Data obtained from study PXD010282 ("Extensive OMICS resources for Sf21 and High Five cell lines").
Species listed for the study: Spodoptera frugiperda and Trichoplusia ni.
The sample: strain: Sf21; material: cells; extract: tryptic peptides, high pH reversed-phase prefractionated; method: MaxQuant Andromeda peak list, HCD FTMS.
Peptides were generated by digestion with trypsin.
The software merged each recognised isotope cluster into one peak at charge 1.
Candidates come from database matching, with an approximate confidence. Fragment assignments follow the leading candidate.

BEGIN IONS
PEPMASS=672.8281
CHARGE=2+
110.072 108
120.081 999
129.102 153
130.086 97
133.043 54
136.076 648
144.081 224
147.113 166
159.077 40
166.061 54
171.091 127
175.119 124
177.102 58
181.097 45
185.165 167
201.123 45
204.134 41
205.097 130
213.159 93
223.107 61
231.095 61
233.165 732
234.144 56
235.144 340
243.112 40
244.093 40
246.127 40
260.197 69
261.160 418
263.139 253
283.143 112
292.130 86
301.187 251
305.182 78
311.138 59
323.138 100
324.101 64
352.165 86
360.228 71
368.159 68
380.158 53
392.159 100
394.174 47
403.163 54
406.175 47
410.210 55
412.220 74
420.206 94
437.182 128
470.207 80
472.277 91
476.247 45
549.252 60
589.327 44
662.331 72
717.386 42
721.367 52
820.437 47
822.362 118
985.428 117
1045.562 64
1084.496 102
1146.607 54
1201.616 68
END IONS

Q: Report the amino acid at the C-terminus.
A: It is lysine (K).

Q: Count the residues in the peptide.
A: Its length is 11 residues.

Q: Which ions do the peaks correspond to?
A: 120.08 = imm F | 129.10 = y(1)-18 | 130.09 = y(1)-17 | 133.04 = imm C(cam) | 136.08 = imm Y | 147.11 = y(1) | 159.08 = AS internal | 185.17 = IV-28 internal | 213.16 = IV internal | 233.17 = a(2) | 234.14 = y(2) | 235.14 = VY-28 internal | 261.16 = b(2) | 263.14 = VY internal | 305.18 = y(3) | 324.10 = YC(cam) internal | 360.23 = b(3) | 403.16 = C(cam)LE internal | 420.21 = y(4) | 437.18 = YC(cam)L internal | 549.25 = y(5) | 662.33 = y(6) | 822.36 = y(7) | 985.43 = y(8) | 1084.50 = y(9)

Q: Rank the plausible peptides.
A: FIVYC(cam)LEDASK
Probability: 99%
Competing matches: none

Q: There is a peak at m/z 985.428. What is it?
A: Ion y(8) is the peak at m/z 985.428: the last 8 residues (YCLEDASK), charge 1+.

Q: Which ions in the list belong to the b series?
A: b2 and b3.

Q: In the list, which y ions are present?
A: y1, y2, y3, y4, y5, y6, y7, y8 and y9.

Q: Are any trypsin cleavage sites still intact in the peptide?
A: Zero.